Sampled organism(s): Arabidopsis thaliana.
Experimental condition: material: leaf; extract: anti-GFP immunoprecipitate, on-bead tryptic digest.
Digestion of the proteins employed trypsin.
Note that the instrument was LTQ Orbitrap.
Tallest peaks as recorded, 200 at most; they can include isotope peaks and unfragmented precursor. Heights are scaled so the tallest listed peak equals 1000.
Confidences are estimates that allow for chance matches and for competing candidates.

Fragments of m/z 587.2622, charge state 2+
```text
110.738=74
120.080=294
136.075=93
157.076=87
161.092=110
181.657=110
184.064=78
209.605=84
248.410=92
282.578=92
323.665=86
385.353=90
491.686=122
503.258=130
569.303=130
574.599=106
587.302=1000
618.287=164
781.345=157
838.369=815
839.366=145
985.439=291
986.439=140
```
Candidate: TSFGYDQEAR, secure, 99%
Elemental formula: C50H72N14O19; Share of listed intensity explained: 52%; Precursor neutral mass: 1172.510 Da; Residues the ladder does not order: T1-S2, Q7-R10
Marked peaks:
mz,ion
120.080,immonium F
136.075,immonium Y
161.092,a2
503.258,y4
618.287,y5
781.345,y6
838.369,y7
839.366,y7 isotope
985.439,y8
986.439,y8 isotope